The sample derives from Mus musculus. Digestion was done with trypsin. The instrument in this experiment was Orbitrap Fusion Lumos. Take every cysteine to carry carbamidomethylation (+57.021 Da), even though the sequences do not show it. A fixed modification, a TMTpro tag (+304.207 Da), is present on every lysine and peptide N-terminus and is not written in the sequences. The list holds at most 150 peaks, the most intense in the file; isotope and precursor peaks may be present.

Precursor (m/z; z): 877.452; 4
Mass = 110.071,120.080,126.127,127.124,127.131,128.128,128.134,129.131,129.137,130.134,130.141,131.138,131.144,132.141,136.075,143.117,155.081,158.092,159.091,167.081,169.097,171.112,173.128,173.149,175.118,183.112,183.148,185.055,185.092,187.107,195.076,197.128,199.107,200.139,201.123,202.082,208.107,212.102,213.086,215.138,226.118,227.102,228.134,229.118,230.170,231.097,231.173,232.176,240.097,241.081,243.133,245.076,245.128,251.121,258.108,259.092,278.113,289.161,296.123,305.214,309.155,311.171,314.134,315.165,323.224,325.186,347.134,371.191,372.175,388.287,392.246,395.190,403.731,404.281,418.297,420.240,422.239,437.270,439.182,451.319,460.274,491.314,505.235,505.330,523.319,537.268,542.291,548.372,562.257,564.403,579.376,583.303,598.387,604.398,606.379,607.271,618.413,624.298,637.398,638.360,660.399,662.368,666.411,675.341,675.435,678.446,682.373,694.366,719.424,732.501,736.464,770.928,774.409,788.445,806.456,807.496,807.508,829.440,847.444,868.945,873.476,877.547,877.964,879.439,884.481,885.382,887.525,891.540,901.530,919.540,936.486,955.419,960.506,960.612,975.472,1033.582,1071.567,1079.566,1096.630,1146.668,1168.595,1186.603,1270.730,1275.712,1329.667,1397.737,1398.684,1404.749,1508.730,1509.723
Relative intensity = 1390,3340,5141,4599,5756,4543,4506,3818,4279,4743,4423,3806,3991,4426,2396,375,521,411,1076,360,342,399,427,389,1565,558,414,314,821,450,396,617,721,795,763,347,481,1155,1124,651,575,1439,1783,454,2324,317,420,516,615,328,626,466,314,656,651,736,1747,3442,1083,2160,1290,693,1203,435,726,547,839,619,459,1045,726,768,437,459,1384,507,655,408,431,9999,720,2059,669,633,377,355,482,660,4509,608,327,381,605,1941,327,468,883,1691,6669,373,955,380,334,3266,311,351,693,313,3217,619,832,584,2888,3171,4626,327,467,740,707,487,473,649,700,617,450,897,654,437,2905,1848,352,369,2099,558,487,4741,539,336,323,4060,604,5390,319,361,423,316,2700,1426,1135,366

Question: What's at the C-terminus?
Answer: Arginine, symbol R.

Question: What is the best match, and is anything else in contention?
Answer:
1. SVLDSLNLEEIYNSVQPDPESVVLGTDGGR	99%

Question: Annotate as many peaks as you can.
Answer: 126.127 -> tag reporter, 127.124 -> tag reporter, 127.131 -> tag reporter, 128.128 -> tag reporter, 128.134 -> tag reporter, 129.131 -> tag reporter, 129.137 -> tag reporter, 130.134 -> tag reporter, 130.141 -> tag reporter, 131.138 -> tag reporter, 131.144 -> tag reporter, 132.141 -> tag reporter, 136.075 -> immonium Y, 143.117 -> internal-LG-CO, 158.092 -> y1-NH3+, 169.097 -> internal-SV-H2O, 171.112 -> internal-LG, 173.128 -> internal-SL-CO, 175.118 -> y1+, 183.112 -> internal-SL-H2O, 185.092 -> internal-PD-CO, 187.107 -> internal-SV, 199.107 -> internal-PE-CO, 200.139 -> internal-LN-CO, 201.123 -> internal-SL, 202.082 -> internal-NS, 213.086 -> internal-PD, 215.138 -> internal-LE-CO, 226.118 -> internal-QP, 227.102 -> internal-PE, 228.134 -> internal-LN, 229.118 -> internal-LD, 231.097 -> internal-EE-CO, 241.081 -> internal-EE-H2O, 243.133 -> internal-LE, 259.092 -> internal-EE, 278.113 -> internal-YN, 289.161 -> y3+, 296.123 -> internal-PES-H2O, 305.214 -> tag ion, 314.134 -> internal-PES, 315.165 -> internal-SLN, 325.186 -> internal-VQP, 372.175 -> internal-LEE, 392.246 -> b1+, 439.182 -> internal-PDPE, 491.314 -> b2+, 505.235 -> y5+, 562.257 -> y6+, 604.398 -> b3+, 675.341 -> y7+, 719.424 -> b4+, 774.409 -> y8+, 788.445 -> b5-H2O+, 806.456 -> b5+, 873.476 -> y9+, 891.540 -> a6+, 901.530 -> b6-H2O+, 919.540 -> b6+, 960.506 -> y10+, 1033.582 -> b7+, 1146.668 -> b8+, 1168.595 -> y12-H2O+, 1186.603 -> y12+, 1275.712 -> b9+, 1398.684 -> y14+, 1404.749 -> b10+, 1508.730 -> y28++

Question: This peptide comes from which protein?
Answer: SEC23-interacting protein (Sec23ip, Q6NZC7), residues 285 to 314.

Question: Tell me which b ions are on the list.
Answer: b1, b2, b3, b4, b5, b6, b7, b8, b9 and b10.

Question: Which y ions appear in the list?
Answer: y1, y3, y5, y6, y7, y8, y9, y10, y12, y14 and y28.

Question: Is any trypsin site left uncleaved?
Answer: None were missed.